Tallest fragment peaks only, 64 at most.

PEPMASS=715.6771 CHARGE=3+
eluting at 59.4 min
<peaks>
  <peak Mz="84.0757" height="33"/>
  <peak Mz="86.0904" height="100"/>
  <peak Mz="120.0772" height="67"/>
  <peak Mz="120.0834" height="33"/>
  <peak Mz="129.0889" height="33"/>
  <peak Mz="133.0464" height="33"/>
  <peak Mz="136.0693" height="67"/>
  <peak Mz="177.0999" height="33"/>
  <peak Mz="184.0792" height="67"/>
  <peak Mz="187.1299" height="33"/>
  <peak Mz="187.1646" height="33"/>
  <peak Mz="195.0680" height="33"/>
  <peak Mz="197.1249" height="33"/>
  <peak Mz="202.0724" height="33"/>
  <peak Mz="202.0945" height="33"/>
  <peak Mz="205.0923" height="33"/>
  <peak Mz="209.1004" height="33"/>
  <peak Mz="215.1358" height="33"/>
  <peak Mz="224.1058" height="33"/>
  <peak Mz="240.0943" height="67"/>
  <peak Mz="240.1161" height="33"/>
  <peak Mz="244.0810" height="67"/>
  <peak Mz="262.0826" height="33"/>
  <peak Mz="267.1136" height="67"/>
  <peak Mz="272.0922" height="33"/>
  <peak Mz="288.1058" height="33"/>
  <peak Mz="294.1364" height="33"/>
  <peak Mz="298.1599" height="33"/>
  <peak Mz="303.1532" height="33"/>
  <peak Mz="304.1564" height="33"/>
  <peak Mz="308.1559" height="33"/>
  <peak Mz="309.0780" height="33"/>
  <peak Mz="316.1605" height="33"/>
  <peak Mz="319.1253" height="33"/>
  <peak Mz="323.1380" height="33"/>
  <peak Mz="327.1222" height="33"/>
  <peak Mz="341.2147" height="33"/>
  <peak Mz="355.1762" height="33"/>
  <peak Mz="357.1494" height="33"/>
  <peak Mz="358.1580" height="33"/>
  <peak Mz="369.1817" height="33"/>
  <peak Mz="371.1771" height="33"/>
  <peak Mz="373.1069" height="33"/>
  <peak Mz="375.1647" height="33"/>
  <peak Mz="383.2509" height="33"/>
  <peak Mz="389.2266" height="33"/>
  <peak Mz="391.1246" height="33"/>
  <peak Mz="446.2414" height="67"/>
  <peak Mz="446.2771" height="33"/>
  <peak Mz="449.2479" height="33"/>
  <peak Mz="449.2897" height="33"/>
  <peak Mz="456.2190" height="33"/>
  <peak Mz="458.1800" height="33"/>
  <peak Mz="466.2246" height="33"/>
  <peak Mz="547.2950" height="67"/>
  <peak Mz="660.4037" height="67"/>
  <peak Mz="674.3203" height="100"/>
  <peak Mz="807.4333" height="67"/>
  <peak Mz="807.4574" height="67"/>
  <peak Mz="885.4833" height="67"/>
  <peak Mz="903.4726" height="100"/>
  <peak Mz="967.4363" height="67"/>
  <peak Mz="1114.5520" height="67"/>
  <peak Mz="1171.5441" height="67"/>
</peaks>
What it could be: {"VAC[+57.0215]ETLVSNGFC[+57.0215]M[+15.9949]ITGELK": "about even, 60%", "another sequence or form": "about even, 40%"}
Assignments:
660.4037: y6
807.4333: y7 +M[+15.9949]
1171.5441: y10 +GFC[+57.0215]
674.3203: b6
303.1532: a3
120.0834: imm(F)

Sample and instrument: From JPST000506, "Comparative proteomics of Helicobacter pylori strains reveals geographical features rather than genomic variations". Recorded for this sample: organism: Helicobacter pylori. Peptides were produced with trypsin as the protease.